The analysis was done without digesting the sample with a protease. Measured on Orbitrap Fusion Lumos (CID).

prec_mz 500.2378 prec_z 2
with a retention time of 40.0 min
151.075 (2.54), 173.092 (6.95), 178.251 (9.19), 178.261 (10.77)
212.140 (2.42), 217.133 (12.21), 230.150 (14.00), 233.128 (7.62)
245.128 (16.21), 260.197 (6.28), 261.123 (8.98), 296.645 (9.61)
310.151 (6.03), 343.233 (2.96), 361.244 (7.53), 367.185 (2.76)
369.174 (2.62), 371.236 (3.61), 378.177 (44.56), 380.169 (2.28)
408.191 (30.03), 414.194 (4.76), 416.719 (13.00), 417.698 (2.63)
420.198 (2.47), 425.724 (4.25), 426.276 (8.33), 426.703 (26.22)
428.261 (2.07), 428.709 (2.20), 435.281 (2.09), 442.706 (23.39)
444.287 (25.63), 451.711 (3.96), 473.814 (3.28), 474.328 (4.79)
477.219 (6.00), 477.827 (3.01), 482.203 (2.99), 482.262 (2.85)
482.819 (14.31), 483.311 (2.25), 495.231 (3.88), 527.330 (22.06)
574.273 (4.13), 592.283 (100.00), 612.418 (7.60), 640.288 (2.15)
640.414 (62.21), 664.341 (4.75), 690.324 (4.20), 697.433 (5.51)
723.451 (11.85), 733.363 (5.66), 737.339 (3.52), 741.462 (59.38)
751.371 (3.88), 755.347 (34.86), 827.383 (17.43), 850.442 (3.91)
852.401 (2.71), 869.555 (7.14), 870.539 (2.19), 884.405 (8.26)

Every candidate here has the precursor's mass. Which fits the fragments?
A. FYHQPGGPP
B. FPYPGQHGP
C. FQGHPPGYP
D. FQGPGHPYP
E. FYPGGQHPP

It's B: FPYPGQHGP. For the b and y ions, the match counts are 4 for A, 16 for B, 4 for C, 4 for D and 7 for E.

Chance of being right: 99%
Peak assignments:
y6	592.283
y7^2+	378.177
y7	755.347
b3	408.191
y8^2+	426.703
b8^2+	442.706
b7	827.383
b2	245.128
a2	217.133
y6^2+	296.645
internal PY	261.123
b8	884.405
internal PY-28	233.128
y2	173.092
y3	310.151
internal PGQHG	477.219
b7^2+	414.194
b6	690.324
y5	495.231
y8	852.401
y4-18	420.198
internal GQHG	380.169
Probably co-isolated: RTIGVITKL [z=2] - y2 260.197, y3 361.244, b4 428.261, y4 474.328, b5 527.330, b6 640.414, b7 741.462, b8 869.555